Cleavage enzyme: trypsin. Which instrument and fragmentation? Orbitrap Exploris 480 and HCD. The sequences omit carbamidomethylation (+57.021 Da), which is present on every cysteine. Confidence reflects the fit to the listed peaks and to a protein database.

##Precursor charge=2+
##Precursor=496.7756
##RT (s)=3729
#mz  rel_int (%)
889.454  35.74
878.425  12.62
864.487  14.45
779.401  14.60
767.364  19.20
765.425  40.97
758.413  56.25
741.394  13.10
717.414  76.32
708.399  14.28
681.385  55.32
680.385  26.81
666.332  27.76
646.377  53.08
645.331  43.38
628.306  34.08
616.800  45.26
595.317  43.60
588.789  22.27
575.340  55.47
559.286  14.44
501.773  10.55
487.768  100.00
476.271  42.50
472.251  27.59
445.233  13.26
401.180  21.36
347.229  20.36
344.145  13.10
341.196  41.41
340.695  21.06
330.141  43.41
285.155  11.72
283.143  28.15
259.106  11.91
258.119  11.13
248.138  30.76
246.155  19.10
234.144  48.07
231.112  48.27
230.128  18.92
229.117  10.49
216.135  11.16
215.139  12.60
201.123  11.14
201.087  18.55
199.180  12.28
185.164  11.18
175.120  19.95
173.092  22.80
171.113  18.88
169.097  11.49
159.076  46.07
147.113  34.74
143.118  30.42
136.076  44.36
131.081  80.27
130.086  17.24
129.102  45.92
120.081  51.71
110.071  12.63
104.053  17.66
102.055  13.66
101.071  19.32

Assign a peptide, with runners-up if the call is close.
QFAAVEISK [99%]

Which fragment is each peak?
- prec-H2O++, 487.768
- y7, 717.414
- y5, 575.340
- y6, 646.377
- imm. F, 120.081
- y2, 234.144
- y1-H2O, 129.102
- b3-NH3, 330.141
- y4, 476.271
- y1, 147.113
- b6-H2O, 628.306
- a2, 248.138
- b4-NH3, 401.180
- y3, 347.229
- a1, 101.071
- y4-NH3++, 230.128
- y1-NH3, 130.086
- y8, 864.487
- imm. E, 102.055
- b7-H2O, 741.394
- b2-NH3, 259.106
- y2-H2O, 216.135

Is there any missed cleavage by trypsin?
Zero missed sites.

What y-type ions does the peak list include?
y1, y2, y3, y4, y5, y6, y7 and y8.

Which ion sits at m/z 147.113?
Peak m/z 147.113 -> y1: the last residue (K), charge 1+.